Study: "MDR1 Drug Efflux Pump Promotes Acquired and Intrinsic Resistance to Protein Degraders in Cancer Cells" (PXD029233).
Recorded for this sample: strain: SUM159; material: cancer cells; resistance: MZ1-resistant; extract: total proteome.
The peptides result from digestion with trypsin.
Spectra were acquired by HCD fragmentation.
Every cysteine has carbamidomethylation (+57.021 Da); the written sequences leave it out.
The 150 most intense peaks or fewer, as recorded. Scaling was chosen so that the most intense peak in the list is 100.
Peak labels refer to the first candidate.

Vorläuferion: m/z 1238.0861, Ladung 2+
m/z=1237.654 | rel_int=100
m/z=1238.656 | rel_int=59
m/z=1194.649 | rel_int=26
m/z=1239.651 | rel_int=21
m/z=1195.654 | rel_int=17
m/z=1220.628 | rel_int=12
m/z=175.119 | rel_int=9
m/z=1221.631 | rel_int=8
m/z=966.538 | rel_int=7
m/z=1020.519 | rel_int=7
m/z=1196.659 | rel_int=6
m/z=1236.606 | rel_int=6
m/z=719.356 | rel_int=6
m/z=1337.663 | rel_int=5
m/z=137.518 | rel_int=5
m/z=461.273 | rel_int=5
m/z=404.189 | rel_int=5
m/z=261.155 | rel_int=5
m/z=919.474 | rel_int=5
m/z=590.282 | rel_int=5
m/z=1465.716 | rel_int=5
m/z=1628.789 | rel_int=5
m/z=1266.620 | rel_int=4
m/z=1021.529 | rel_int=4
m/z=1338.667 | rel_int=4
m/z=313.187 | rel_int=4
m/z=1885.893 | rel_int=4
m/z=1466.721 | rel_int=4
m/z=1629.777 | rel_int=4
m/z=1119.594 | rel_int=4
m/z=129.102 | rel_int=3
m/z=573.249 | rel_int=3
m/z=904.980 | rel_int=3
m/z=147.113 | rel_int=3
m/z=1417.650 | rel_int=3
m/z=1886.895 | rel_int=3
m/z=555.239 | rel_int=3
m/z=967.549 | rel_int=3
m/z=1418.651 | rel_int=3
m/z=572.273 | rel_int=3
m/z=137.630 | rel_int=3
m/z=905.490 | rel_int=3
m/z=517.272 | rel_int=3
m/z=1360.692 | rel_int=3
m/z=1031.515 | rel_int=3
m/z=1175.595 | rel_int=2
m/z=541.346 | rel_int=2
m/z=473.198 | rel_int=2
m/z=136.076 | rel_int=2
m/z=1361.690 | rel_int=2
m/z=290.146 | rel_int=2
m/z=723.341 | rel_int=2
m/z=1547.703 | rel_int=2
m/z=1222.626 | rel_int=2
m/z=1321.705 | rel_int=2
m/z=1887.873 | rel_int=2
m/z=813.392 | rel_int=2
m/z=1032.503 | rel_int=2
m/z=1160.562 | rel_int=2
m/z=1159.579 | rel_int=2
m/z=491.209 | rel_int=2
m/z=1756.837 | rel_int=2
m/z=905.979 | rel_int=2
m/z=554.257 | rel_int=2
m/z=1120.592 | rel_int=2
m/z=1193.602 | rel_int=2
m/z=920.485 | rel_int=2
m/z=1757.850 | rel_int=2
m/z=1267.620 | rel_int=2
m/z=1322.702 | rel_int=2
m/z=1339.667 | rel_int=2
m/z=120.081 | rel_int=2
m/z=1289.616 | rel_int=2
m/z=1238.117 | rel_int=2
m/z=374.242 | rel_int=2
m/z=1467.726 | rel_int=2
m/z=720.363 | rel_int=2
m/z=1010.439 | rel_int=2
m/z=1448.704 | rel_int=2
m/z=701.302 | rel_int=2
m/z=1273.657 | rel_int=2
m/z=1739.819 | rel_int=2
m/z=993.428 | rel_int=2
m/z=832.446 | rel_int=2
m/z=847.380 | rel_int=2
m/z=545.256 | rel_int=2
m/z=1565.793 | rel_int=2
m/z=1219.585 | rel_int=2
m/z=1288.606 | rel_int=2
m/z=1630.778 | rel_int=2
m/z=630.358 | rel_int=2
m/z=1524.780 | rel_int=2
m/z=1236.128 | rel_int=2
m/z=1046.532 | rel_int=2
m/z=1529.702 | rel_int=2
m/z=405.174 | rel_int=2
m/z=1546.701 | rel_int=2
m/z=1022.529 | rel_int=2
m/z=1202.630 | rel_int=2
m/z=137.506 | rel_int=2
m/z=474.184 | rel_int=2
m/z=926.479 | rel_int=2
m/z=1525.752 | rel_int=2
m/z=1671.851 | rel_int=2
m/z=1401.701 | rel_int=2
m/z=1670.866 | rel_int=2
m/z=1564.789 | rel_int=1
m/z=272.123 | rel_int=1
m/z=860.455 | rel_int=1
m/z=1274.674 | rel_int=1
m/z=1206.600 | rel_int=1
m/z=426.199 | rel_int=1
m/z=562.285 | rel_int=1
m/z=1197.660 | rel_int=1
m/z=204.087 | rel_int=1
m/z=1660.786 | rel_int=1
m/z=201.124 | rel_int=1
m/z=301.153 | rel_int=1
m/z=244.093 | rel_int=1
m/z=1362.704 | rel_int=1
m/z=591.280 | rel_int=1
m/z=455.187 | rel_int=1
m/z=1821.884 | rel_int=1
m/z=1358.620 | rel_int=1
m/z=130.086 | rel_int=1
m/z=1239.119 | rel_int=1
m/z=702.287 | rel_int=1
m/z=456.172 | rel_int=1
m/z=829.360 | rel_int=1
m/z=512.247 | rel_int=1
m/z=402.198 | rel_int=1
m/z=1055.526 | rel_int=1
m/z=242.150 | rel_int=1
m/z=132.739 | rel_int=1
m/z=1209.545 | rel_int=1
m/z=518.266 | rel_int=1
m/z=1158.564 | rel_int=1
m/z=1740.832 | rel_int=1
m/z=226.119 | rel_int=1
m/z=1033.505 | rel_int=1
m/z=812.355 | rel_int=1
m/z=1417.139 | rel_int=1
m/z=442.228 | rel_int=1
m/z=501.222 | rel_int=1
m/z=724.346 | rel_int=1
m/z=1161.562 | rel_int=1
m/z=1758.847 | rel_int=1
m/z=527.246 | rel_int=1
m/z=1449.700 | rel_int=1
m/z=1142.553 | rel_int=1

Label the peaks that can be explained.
{"129.102": "y1-H2O", "130.086": "y1-NH3", "136.076": "Imm-Y", "147.113": "y1", "261.155": "y2", "272.123": "b3-H2O", "301.153": "int. SNV", "374.242": "y3", "402.198": "int. TSNV", "461.273": "y4", "473.198": "b5-H2O", "474.184": "b5-NH3", "491.209": "b5", "562.285": "a6", "572.273": "b6-H2O", "573.249": "b6-NH3", "590.282": "b6", "591.280": "b6 iso1", "701.302": "b7-H2O", "702.287": "b7-NH3", "719.356": "y6", "720.363": "y6 iso1", "829.360": "b8-H2O", "832.446": "y7", "847.380": "b8", "919.474": "y8", "920.485": "y8 iso1", "993.428": "b9-NH3", "1010.439": "b9", "1020.519": "y9", "1021.529": "y9 iso1", "1022.529": "y9 iso2", "1119.594": "y10", "1120.592": "y10 iso1", "1202.630": "y11-CH4SO", "1209.545": "b11", "1266.620": "y11", "1267.620": "y11 iso1", "1273.657": "y12-CH4SO", "1337.663": "y12", "1338.667": "y12 iso1", "1339.667": "y12 iso2", "1448.704": "y13-NH3", "1449.700": "y13-NH3 iso1", "1465.716": "y13", "1466.721": "y13 iso1", "1467.726": "y13 iso2", "1564.789": "y14-CH4SO", "1565.793": "y14-CH4SO iso1", "1628.789": "y14", "1739.819": "y15-NH3", "1740.832": "y15-NH3 iso1", "1756.837": "b16", "1757.850": "b16 iso1", "1758.847": "b16 iso2", "1821.884": "y16-CH4SO", "1885.893": "y16", "1886.895": "y16 iso1"}

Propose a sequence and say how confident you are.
{"TSTSNVEQYQAM(ox)VTSLEESLNK": "high"}

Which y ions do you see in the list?
y1, y2, y3, y4, y6, y7, y8, y9, y10, y11, y12, y13, y14 and y16.